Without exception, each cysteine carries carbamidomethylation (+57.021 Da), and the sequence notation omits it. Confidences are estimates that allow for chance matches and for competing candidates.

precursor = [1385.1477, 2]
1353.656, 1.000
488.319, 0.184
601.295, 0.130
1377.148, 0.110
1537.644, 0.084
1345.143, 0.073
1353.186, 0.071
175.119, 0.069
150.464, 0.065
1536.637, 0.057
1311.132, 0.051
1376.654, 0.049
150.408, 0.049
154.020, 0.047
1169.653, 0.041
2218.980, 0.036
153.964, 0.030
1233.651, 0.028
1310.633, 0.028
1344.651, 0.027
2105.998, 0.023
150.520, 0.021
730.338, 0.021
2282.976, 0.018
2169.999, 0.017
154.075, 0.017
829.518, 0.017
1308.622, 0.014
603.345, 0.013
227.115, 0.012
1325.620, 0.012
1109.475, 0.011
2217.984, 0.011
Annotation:
175.119 → y1
488.319 → y4
603.345 → y5
829.518 → y7
1233.651 → y10
601.295 → b5
730.338 → b6
1536.637 → b13
1169.653 → y10-CH4SO
227.115 → b2-NH3
2217.984 → b19-CH4SO
1537.644 → b13 13C
Interpretation: SRELDECFAQANDQM[Oxidation]EILDSLIR
Confidence: probable, 90%
Could also be: nothing close
Formula: C114H185N33O43S2
Calculated monoisotopic mass: 2768.2745 Da
Intensity explained: 27%
Bond coverage: 7 of 22
Source protein: Desmoplakin (DSP, P15924)
Residues: 104-126
Species: Homo sapiens
Precursor neutral mass: 2768.281 Da
Residues whose order the peaks leave open: S1-D5, C7-D13, Q14-E16, S20-I22

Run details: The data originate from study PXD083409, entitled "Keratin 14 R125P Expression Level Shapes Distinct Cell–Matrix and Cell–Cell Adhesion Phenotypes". Species sampled: Homo sapiens. Proteolytic enzyme: trypsin. The experiment used Q Exactive HF as its mass spectrometer.